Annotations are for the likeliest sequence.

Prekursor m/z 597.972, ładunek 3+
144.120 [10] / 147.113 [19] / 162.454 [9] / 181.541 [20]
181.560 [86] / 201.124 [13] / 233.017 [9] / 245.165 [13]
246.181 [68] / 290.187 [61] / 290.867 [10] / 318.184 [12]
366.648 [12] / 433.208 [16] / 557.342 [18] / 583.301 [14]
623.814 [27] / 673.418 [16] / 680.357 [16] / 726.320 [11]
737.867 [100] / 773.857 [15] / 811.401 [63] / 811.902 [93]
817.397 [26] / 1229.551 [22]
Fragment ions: 147.11 is y1 | 246.18 is y2 | 673.42 is y6 | 623.81 is y11(2+) | 680.36 is y12(2+) | 737.87 is y13(2+) | 811.40 is y14(2+) | 318.18 is b2 | 433.21 is b3 | 773.86 is b13(2+) | 290.19 is a2 | 811.90 is y14(2+) 13C
Peptide call: [Carbamidomethyl]-IFDIDEAEEAIKDVK, probability 0.80

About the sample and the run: Sample source (organism): Mus musculus. Immortalized mouse bone-marrow-derived macrophages were stimulated with hexa-acylated Kdo2-lipid A or tetra-acylated lipid IVa extracellularly, by transfection, or by Pam3CSK4 priming followed by transfection (non-canonical inflammasome stimulation), and profiled by label-free proteomics. These runs are a pilot comparing acyloxyacyl hydrolase (AOAH) knockout and wild-type macrophages under double stimulation with Kdo2-lipid A. Sample conditions: strain: immortalized bone-marrow-derived macrophages (iBMDM); material: cells; genotype: wild type; treatment: Pam3CSK4 priming then transfected Kdo2-lipid A (double stimulation); time: 6 h priming then 24 h transfection. Digestion was done with trypsin. Recorded with HCD fragmentation (instrument: LTQ Orbitrap Elite).